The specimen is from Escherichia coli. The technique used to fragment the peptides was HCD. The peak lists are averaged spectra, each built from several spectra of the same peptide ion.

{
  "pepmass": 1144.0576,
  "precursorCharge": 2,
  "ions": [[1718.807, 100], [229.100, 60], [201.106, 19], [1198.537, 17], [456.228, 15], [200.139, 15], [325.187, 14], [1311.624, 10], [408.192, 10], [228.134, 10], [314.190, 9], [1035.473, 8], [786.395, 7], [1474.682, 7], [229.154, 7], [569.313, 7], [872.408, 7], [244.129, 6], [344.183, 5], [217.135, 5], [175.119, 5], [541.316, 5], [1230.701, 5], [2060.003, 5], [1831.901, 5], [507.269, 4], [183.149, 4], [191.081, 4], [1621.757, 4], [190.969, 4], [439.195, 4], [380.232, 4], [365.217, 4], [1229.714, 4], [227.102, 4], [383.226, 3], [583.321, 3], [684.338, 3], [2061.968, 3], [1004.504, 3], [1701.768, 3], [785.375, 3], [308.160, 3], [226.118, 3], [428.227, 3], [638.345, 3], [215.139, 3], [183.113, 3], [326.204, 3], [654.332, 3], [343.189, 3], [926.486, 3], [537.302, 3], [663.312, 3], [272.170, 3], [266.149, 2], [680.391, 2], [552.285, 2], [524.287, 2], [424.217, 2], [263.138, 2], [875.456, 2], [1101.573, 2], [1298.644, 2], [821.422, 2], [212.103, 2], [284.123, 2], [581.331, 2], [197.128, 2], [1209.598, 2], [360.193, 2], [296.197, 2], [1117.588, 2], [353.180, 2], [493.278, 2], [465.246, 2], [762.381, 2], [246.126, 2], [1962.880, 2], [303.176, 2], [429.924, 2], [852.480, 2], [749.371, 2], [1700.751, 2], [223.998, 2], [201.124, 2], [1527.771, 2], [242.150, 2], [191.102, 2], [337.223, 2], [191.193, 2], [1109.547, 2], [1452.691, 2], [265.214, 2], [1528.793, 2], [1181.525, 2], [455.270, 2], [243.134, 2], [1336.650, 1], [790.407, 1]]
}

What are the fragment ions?
y1+ +R = 175.119; y2+ +Q = 303.176; y4+ +GF = 507.269; y5+ +F = 654.332; y6+ +M = 785.375; y7+ +S = 872.408; y8+ +Y = 1035.473; y9+ +Y = 1198.537; y10+ +I = 1311.624; y11+ +Y = 1474.682; y12+ +F = 1621.757; y13+ +P = 1718.807; y14+ +I = 1831.901; y16+ +PM = 2060.003; b2+ +NL = 228.134; b3+ +P = 325.187; b4+ +M = 456.228; b5+ +I = 569.313; y9-NH3+ = 1181.525; y13-NH3+ = 1701.768; b3-NH3+ = 308.160; b4-NH3+ = 439.195; b5-NH3+ = 552.285; a2+ = 200.139; a4+ = 428.227; a5+ = 541.316; int. PM-CO = 201.106; int. PM = 229.100; int. PFY = 408.192; int. FYI = 424.217; int. LPMI = 455.270; int. PFYIY = 684.338; int. PMIPFY = 749.371

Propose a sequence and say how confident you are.
NLPMIPFYIYYSMFGFQR [99%]

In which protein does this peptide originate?
Pyruvate dehydrogenase E1 component (aceE, P0AFG8), residues 590 to 607.

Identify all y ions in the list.
y1, y2, y4, y5, y6, y7, y8, y9, y10, y11, y12, y13, y14 and y16.